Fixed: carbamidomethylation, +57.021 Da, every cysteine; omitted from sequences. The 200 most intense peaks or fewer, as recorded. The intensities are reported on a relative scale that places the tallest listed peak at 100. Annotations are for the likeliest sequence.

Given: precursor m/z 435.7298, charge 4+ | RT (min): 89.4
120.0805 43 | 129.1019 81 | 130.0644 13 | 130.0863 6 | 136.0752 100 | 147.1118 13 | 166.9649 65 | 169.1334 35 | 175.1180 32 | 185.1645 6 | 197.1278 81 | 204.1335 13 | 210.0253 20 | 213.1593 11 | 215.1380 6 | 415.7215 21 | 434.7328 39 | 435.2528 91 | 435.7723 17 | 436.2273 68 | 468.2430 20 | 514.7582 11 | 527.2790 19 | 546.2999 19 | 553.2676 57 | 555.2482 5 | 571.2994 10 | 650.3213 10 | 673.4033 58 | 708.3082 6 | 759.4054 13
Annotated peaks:
129.1019 → y1-18
130.0863 → y1-17
136.0752 → imm(Y)
147.1118 → y1
204.1335 → y2
215.1380 → a2
415.7215 → y7^2
468.2430 → y4
553.2676 → b5-18
650.3213 → b6-18
759.4054 → y6
Peptide call: EIGRDPELAYKYTGK
Chance of being right: 0.90
Mods: none
Elemental formula: C78H122N20O25
Share of listed intensity explained: 34%
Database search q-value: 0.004
Species: Pseudomonas putida
Measured neutral mass: 1738.890 Da

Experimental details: The sample was sourced from Pseudomonas putida KT2440. Digestion was done with trypsin. Recorded on LTQ Orbitrap XL.